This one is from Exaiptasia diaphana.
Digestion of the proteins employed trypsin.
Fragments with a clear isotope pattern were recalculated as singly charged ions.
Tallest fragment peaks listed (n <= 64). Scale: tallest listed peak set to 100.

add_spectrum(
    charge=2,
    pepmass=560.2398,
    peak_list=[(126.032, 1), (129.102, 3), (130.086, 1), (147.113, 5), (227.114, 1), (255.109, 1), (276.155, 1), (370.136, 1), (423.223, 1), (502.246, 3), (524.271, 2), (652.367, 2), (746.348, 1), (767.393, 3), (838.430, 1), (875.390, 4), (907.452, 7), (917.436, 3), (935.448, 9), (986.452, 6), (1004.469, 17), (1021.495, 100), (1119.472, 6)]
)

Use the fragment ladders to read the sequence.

Neutral precursor mass: 1118.465 Da, from m/z 560.2398 at charge 2+.

y ladder (C-terminus first), start = water + proton (19.018):
y1 147.113: +128.095 = K
y2 276.155: +129.042 = E
y3 423.223: +147.068 = F
y4 524.271: +101.048 = T
y5 652.367: +128.096 = K
y6 767.393: +115.026 = D
y7 838.430: +71.037 = A
Final y -> MH+: 281.04 = residues not identified by this step

Partial sequence: {281.04}ADKTFEK.

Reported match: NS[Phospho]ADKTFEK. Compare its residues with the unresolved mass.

The gap of 281.04 is NS[Phospho], calculated 281.041.
The whole peptide comes to 1118.465 Da, against 1118.465 measured.

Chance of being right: 99%
Fragment annotation:
ion	m/z
y8-H3PO4	907.452
parent	1119.472
y1	147.113
b8-H3PO4	875.390
y6	767.393
y1-H2O	129.102
y5	652.367
y4	524.271
b3-H3PO4	255.109
b7-H3PO4	746.348
b4-H3PO4	370.136
y2	276.155
y7	838.430
y3	423.223
y1-NH3	130.086